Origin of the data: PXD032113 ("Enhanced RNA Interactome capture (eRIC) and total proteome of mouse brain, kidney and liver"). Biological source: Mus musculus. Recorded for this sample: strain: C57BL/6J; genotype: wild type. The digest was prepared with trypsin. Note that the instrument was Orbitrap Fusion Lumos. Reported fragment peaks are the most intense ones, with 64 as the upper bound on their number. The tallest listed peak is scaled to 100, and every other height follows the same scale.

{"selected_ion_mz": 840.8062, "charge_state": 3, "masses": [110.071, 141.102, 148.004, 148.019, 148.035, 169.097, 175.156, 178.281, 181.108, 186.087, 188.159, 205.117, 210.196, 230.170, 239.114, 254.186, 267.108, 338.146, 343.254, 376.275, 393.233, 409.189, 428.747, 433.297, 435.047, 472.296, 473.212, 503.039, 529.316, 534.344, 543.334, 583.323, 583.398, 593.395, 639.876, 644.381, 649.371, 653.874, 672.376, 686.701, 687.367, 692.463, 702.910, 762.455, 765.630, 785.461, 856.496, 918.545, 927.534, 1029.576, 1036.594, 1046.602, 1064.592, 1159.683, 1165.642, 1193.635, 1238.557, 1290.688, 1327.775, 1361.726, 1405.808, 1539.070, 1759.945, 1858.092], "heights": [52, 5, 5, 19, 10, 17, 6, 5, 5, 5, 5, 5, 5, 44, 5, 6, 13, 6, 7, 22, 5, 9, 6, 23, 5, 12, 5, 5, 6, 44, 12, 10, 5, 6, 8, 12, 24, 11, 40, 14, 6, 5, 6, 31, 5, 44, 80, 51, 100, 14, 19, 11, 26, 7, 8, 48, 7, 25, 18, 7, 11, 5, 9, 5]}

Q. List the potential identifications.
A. [TMT6plex]-LEAELAAHEPAIQGVLDTGK[TMT6plex] (almost certain, 99%)

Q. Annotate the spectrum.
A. 927.534 b_7, 856.496 b_6, 110.071 imm(H), 918.545 y_7, 1193.635 b_9, 230.170 cleaved tag, 534.344 y_3, 785.461 b_5, 672.376 b_4, 762.455 y_5, 1064.592 b_8, 1290.688 b_10, 649.371 y_4, 433.297 y_2, 376.275 y_1, 1036.594 a_8, 1327.775 y_11, 169.097 internal PA, 1029.576 y_8-NH3, 267.108 internal HE, 644.381 a_4, 472.296 b_2, 543.334 b_3, 1046.602 y_8, 1165.642 a_9, 1159.683 y_9, 343.254 b_1, 1361.726 b_11, 338.146 internal AHE, 239.114 internal HE-CO, 186.087 internal QG, 141.102 internal PA-CO

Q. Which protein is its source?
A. Spectrin alpha chain, non-erythrocytic 1 (Sptan1, P16546), residues 1809 to 1828.

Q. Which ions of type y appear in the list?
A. y1, y2, y3, y4, y5, y7, y8, y9 and y11.